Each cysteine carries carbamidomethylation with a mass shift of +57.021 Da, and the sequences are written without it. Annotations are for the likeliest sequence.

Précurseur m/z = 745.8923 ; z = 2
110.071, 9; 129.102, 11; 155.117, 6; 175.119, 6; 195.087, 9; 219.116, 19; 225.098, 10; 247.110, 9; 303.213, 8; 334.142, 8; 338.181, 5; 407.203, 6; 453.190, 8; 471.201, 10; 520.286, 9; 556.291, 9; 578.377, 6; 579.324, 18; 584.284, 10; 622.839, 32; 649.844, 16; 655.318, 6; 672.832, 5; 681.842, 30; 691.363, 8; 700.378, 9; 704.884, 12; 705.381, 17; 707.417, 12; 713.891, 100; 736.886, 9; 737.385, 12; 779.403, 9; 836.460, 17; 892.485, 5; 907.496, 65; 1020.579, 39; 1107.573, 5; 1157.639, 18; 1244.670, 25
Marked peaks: 110.071 is immonium H | 129.102 is y1-H2O | 219.116 is a2 | 225.098 is int. SH | 247.110 is b2 | 303.213 is y2 | 334.142 is b3 | 338.181 is int. SHL | 407.203 is b4-CH4SO | 453.190 is b4-H2O | 471.201 is b4 | 520.286 is b5-CH4SO | 556.291 is a5 | 578.377 is y4 | 579.324 is y9^2 | 584.284 is b5 | 622.839 is y10^2 | 655.318 is b6 | 672.832 is b11^2 | 707.417 is y5 | 713.891 is precursor-CH4SO^2 | 736.886 is precursor-H2O^2 | 737.385 is precursor-H2O^2 M+1 | 836.460 is y6 | 907.496 is y7 | 1020.579 is y8 | 1157.639 is y9 | 1244.670 is y10
Rank 1: M[+15.9949]VSHLAEEFKRK (prob. 99%)
Mods: oxidation on M1; Monoisotopic mass: 1489.7711 Da; Cleavages seen: 9 of 11; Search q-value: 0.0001; Protein's organism: Homo sapiens; Measured neutral mass: 1489.770 Da; Residues whose order the peaks leave open: M1-V2, F9-K10

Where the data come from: The material is from Homo sapiens. Recorded for this sample: material: right atrium biopsy; clinical group: mitral valve regurgitation; fraction: 3. Proteolytic enzyme: trypsin. The instrument was Q Exactive, and the fragmentation method was HCD.